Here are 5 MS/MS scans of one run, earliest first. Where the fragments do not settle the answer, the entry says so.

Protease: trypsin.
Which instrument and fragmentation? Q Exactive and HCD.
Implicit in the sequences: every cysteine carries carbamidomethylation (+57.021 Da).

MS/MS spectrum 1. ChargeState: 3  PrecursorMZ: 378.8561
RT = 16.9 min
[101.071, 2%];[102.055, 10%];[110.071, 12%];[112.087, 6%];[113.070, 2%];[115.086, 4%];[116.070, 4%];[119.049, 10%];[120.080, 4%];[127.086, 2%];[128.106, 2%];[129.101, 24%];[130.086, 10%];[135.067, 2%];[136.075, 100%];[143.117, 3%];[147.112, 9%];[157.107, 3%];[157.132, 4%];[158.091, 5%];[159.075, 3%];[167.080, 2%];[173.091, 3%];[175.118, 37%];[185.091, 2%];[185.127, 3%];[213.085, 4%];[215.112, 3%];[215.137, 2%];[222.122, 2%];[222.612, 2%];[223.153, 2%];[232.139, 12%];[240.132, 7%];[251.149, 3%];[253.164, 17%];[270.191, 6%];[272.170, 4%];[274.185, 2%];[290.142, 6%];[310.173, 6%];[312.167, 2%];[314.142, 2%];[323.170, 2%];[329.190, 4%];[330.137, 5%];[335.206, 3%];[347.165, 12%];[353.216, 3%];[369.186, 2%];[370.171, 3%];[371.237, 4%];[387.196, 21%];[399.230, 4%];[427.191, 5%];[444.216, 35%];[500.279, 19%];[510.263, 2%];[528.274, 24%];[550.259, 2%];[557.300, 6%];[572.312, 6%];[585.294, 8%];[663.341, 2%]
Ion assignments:
y1: 175.118
y2: 232.139
y3: 347.165
y4: 444.216
y4(2+): 222.612
b5: 528.274
y1-H2O: 157.107
y2-NH3: 215.112
y3-NH3: 330.137
y4-NH3: 427.191
b5-H2O: 510.263
a1: 101.071
a2: 158.091
a5: 500.279
int PD-CO: 185.091
int PD: 213.085
immonium R-NH3: 112.087
immonium Y: 136.075
Best hit: QGIQTYPDGR 99%

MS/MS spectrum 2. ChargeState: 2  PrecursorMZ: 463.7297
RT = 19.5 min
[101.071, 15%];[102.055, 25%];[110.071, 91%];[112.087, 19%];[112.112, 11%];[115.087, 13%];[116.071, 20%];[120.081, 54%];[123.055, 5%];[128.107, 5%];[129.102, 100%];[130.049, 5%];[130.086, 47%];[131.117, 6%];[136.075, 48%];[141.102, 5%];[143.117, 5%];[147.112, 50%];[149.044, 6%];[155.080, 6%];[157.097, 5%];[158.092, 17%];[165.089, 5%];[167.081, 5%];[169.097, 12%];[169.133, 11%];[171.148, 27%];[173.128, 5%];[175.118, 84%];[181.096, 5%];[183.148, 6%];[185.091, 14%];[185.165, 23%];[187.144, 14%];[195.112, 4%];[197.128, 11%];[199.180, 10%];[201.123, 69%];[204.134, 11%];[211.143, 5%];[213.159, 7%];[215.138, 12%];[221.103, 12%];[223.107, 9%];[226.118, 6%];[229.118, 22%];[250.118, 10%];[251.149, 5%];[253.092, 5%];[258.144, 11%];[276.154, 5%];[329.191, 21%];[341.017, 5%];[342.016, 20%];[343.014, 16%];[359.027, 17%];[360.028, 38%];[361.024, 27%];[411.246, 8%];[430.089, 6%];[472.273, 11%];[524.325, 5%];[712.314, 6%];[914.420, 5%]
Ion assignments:
y1: 175.118
y3: 329.191
y6: 712.314
b2: 215.138
y1-NH3: 158.092
b2-H2O: 197.128
a2: 187.144
immonium H: 110.071
immonium R-NH3: 112.087
Best hit: TIMHDPGR 75%; another sequence or form 25%

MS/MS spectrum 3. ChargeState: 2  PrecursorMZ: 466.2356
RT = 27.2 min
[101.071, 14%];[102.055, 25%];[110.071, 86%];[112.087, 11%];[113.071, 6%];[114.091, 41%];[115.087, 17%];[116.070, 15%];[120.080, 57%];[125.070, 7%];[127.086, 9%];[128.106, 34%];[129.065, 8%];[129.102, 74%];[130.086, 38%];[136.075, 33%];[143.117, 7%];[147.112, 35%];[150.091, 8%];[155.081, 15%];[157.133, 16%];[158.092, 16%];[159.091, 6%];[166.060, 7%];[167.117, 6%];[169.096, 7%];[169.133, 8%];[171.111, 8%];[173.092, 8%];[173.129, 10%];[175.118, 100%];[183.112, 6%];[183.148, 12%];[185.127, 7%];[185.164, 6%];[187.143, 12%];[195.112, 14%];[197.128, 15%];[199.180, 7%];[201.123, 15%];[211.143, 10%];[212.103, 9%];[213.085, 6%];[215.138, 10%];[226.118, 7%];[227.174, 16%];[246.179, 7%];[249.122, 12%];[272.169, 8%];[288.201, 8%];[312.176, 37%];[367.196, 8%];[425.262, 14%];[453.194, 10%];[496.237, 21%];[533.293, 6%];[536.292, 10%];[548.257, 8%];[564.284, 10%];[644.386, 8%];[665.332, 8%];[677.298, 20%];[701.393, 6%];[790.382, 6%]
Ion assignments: no assignments
Best hit: unassigned

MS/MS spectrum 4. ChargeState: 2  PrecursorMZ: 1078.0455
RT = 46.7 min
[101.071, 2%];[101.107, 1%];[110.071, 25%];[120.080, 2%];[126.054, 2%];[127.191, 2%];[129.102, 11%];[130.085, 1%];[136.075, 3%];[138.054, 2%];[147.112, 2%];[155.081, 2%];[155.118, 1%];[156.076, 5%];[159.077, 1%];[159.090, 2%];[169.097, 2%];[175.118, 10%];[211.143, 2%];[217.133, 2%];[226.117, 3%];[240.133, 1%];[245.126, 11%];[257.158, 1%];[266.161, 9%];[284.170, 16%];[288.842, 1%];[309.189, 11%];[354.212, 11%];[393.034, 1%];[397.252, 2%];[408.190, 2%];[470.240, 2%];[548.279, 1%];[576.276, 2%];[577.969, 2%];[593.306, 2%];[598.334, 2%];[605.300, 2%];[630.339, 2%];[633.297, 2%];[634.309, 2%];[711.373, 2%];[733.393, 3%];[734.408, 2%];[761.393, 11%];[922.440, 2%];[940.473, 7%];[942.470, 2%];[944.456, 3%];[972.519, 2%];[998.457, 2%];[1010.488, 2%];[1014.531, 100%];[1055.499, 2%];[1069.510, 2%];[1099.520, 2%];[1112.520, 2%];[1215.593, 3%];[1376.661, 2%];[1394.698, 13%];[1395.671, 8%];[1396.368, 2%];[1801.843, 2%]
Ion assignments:
y1: 147.112
y2: 284.170
y3: 397.252
y6: 711.373
y9: 940.473
y10: 1055.499
y13: 1394.698
y16: 1801.843
b4: 354.212
b6: 598.334
b7: 761.393
b11: 1215.593
y1-H2O: 129.102
y1-NH3: 130.085
y2-H2O: 266.161
y13-H2O: 1376.661
b2-NH3: 169.097
a1: 101.107
a7: 733.393
precursor-NH3(2+): 1069.510
int GPA: 226.117
int PFY: 408.190
int PAPFY: 576.276
immonium Q: 101.071
immonium H: 110.071
immonium F: 120.080
immonium Y: 136.075
Best hit: KGPAPFYPLEDGTAGEQLHK 90%

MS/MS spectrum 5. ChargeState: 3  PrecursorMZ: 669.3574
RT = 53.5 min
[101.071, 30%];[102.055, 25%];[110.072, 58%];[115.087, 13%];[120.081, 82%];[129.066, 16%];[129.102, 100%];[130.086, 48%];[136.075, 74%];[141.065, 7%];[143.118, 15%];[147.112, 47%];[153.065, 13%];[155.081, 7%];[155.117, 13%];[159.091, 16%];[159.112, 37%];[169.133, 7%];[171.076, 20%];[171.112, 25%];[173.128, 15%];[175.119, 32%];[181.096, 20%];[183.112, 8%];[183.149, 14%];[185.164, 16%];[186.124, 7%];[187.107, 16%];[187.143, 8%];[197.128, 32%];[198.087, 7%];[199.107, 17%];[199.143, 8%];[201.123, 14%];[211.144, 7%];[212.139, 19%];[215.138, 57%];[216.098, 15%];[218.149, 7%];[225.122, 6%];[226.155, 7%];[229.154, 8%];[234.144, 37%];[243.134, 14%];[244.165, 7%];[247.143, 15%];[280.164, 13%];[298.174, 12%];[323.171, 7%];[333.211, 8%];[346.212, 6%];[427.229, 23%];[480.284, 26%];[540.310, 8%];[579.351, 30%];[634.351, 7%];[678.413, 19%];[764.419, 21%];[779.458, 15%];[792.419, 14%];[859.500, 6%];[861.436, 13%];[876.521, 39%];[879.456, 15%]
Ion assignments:
y1: 147.112
y2: 234.144
y3: 333.211
y4: 480.284
y5: 579.351
y6: 678.413
y7: 779.458
y8: 876.521
b2: 243.134
y1-H2O: 129.102
y1-NH3: 130.086
y8-NH3: 859.500
b2-H2O: 225.122
a1: 102.055
a2: 215.138
int PTV-H2O: 280.164
int PTV: 298.174
int VVF: 346.212
immonium Q: 101.071
immonium F: 120.081
Best hit: ELLNSMNISQPTVVFVSK 99%